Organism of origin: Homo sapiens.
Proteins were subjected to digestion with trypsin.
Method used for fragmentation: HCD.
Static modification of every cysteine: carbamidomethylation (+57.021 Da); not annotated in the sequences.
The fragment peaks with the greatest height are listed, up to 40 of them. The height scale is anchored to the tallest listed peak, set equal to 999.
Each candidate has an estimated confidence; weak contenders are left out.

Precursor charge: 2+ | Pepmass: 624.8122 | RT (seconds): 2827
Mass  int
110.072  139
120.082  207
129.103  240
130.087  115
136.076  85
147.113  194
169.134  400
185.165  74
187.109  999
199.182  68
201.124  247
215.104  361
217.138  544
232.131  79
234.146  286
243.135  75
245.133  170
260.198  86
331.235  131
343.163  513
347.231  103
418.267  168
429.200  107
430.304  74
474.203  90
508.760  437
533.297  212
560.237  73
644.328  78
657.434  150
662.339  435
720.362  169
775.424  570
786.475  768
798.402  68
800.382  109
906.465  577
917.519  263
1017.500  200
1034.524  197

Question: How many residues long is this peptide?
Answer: Its length is 11 residues.

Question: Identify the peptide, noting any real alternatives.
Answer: DVQMLQ[+0.9840]DAISK, very high, 99%

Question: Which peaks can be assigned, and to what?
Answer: 187.109 = a2; 906.465 = y8; 775.424 = y7; 217.138 = int ML-CO; 343.163 = b3; 508.760 = y9-H2O++; 662.339 = y6; 215.104 = b2; 234.146 = y2; 201.124 = int IS; 129.103 = y1-H2O; 533.297 = y5; 1017.500 = y9-NH3; 1034.524 = y9; 147.113 = y1; 245.133 = int ML; 418.267 = y4; 130.087 = y1-NH3; 429.200 = int LQ[+0.9840]DA; 347.231 = y3; 474.203 = b4; 644.328 = y6-H2O; 243.135 = int LQ[+0.9840]